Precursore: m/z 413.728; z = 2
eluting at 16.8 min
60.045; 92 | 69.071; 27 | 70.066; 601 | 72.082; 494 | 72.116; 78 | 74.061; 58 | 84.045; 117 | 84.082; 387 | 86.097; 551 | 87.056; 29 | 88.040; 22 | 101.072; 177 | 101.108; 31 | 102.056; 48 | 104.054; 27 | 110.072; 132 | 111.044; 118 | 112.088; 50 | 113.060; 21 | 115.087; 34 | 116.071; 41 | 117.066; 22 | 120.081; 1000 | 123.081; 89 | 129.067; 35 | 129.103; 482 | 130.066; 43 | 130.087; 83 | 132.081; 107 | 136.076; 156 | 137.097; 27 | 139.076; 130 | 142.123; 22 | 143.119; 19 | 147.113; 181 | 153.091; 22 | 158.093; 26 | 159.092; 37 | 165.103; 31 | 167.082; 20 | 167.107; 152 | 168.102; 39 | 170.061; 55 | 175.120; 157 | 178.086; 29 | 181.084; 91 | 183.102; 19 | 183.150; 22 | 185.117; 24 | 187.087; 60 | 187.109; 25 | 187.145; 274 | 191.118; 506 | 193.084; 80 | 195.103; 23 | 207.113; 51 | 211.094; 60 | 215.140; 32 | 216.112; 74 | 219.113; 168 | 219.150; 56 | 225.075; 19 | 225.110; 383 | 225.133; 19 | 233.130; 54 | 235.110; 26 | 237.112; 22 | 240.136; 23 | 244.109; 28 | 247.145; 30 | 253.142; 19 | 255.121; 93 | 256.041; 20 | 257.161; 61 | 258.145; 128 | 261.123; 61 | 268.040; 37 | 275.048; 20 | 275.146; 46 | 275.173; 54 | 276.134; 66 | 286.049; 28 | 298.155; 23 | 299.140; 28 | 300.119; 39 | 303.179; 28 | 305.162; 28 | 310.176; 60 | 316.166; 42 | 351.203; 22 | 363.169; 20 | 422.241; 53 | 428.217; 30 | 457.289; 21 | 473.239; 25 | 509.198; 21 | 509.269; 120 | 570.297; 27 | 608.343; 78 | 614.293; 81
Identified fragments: 147.113 (y1 +K), 275.173 (y2 +Q), 422.241 (y3 +F), 509.269 (y4 +S), 608.343 (y5 +V), 219.113 (b2 +AF), 129.103 (y1-H2O), 130.087 (y1-NH3), 257.161 (y2-H2O), 258.145 (y2-NH3), 191.118 (a2), 363.169 (SFQ internal), 60.045 (imm. S), 72.082 (imm. V), 84.045 (imm. Q-NH3), 84.082 (imm. K-NH3), 101.072 (imm. Q), 101.108 (imm. K), 120.081 (imm. F)
Candidates:
- AFVSFQK, 0.99
Modified residues: none | Calculated monoisotopic mass: 825.4385 Da | Bonds covered: 5 of 6 | Protein: Putative Type IV pilus biogenesis/stability protein PilW (NITMOv2_3688, A0A0K2GGJ3) | Protein's organism: Nitrospira moscoviensis | Order not fixed by the main ion series: A1-F2

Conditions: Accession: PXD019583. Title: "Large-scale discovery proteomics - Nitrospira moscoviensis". The origin of the sample is Nitrospira moscoviensis. The sample: strain: M-1; genome: NZ_CP011801.1; material: cells; medium: NOB mineral salts medium with nitrite; setting: membrane bioreactor, steady state; extract: membrane protein fraction (DDM solubilised). For digestion, trypsin was used. MS instrument: Q Exactive.